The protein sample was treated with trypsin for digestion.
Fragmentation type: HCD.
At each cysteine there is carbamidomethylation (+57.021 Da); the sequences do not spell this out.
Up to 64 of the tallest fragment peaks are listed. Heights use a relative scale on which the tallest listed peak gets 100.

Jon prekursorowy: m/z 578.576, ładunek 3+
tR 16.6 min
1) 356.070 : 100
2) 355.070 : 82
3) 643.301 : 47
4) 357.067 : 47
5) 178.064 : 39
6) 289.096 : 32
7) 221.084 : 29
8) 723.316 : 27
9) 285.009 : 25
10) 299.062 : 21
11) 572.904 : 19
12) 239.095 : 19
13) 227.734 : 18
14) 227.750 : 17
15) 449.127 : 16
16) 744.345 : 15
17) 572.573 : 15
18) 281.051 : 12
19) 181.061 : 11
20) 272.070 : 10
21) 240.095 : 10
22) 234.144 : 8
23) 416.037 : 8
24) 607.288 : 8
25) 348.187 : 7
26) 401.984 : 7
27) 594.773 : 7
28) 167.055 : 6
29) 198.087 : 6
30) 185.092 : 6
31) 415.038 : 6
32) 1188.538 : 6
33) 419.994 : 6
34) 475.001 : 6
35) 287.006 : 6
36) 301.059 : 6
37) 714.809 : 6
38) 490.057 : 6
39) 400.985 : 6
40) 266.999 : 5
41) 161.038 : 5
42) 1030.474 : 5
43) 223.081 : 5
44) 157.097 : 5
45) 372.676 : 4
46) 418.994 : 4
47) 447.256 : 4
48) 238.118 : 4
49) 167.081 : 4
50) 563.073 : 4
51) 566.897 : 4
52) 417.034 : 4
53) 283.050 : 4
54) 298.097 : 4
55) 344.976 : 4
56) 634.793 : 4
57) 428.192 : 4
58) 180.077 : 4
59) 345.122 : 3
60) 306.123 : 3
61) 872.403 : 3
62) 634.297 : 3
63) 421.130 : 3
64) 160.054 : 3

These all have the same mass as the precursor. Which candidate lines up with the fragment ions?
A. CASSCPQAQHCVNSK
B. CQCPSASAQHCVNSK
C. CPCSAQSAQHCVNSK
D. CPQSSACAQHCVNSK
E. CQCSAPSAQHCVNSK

Answer: B
How many b and y ions match? 7 for A, 14 for B, 8 for C, 7 for D and 12 for E.

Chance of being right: 0.99
Peak annotations:
y2 234.144
b2-NH3 272.070
b2 289.096
int CPS 345.122
y3 348.187
y6++ 372.676
a3 421.130
y7-NH3++ 428.192
y4 447.256
b3 449.127
prec-H2O+++ 572.573
prec-NH3+++ 572.904
y11++ 594.773
y5 607.288
y12-H2O++ 634.297
y12-NH3++ 634.793
y12++ 643.301
y13-NH3++ 714.809
y13++ 723.316
y6 744.345
y7 872.403
y9 1030.474
y11 1188.538